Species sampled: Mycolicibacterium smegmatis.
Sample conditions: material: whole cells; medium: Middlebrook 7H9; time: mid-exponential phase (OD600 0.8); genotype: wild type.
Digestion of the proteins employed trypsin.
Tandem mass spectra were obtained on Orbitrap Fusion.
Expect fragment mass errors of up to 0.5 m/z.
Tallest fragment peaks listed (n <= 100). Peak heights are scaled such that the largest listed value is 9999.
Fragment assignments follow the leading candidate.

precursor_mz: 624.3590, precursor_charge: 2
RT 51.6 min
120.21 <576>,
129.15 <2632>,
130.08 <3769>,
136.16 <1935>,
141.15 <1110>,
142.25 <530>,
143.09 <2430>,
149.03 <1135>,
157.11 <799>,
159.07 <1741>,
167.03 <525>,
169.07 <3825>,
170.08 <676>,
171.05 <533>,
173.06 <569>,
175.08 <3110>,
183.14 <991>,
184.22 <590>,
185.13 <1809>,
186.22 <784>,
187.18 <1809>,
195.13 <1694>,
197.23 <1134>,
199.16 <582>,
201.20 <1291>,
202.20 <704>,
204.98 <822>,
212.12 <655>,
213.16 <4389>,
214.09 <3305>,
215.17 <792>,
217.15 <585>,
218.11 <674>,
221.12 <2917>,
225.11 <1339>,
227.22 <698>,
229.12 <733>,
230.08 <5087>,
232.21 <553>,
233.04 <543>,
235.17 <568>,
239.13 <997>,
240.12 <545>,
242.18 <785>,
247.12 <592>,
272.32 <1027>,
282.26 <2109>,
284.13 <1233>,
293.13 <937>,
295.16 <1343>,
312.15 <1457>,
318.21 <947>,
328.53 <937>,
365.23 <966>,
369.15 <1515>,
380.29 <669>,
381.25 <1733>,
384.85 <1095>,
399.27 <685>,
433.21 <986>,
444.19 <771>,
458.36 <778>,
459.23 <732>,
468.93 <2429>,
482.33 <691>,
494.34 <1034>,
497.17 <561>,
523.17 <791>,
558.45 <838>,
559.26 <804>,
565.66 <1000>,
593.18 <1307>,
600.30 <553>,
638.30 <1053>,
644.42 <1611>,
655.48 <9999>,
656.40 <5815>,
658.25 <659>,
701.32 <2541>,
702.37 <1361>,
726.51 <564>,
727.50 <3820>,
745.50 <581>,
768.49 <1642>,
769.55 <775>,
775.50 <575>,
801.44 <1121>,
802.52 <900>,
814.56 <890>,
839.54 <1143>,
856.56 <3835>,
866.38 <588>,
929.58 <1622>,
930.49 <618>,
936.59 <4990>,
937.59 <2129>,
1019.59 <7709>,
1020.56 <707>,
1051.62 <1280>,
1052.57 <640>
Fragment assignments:
- 157.11: y1-H2O
- 169.07: a2
- 175.08: y1
- 197.23: b2
- 284.13: a3
- 312.15: b3
- 381.25: a4
- 384.85: y7++
- 468.93: y9++
- 558.45: y5
- 593.18: b6
- 655.48: y6
- 768.49: y7
- 769.55: y7 iso1
- 839.54: y8
- 936.59: y9
- 937.59: y9 iso1
- 1051.62: y10
- 1052.57: y10 iso1
Peptide matches: {"VPDPALPVGQVR": 0.99}
Calculated monoisotopic mass: 1246.7034 Da
Explained intensity: 27%
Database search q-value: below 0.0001
Precursor neutral mass: 1246.703 Da
Order not shown by the fragments: V1-P2, V8-V11